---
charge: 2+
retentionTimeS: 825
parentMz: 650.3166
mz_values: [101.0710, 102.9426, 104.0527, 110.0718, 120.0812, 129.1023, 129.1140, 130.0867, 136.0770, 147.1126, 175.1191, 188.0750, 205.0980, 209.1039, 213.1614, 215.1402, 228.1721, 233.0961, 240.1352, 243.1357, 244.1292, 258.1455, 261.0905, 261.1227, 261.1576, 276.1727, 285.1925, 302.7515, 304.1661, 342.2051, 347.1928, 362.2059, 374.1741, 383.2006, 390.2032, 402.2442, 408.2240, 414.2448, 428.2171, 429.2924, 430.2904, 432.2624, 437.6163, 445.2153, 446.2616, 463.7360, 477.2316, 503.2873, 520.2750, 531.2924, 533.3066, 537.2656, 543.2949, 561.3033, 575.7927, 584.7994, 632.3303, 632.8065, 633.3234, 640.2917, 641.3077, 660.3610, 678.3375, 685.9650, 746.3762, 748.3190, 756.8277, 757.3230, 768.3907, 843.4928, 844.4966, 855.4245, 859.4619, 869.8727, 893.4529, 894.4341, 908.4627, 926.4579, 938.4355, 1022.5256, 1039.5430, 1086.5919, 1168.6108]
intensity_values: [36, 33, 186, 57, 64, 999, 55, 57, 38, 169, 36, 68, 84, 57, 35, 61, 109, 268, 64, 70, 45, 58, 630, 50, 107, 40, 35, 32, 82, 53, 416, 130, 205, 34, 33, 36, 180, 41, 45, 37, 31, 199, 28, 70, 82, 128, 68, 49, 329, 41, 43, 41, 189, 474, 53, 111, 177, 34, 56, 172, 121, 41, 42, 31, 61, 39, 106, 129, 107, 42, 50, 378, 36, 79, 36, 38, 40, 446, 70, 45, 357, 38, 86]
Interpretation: MELASKYDSQK
Confidence: 99%
Mods: none; Molecular formula: C55H90N14O20S; Monoisotopic mass: 1298.6177 Da; Error: +0.8 ppm; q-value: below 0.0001; Source protein: Valine--tRNA ligase (valS, F0RAM1); Position in protein: 1-11; Species: Cellulophaga lytica; Measured neutral mass: 1298.619 Da; Order taken from the database: S9-Q10
Peak labels: 101.07 = Imm-Q, 104.05 = Imm-M, 129.10 = y1-H2O, 130.09 = y1-NH3, 136.08 = Imm-Y, 147.11 = y1, 215.14 = internal EL-CO, 233.10 = a2, 243.14 = internal EL, 258.15 = y2-NH3, 261.09 = b2, 362.21 = y3, 374.17 = b3, 428.22 = y7++, 445.22 = b4, 463.74 = y8++, 477.23 = y4, 520.28 = y9++, 575.79 = y10-H2O++, 584.80 = y10++, 640.29 = y5, 641.31 = parent-H2O++, 768.39 = y6, 855.42 = y7, 908.46 = y8-H2O, 926.46 = y8, 938.44 = b8, 1022.53 = y9-NH3, 1039.54 = y9

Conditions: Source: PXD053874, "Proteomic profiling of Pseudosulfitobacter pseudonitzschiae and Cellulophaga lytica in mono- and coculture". Organisms in this study: Cellulophaga lytica and Pseudosulfitobacter pseudonitzschiae. Conditions of this sample: material: cells from agar colonies; medium: RMAR agar (1.2% agar). Proteolytic enzyme: trypsin. Spectra from Orbitrap Exploris 480, fragmentation method HCD.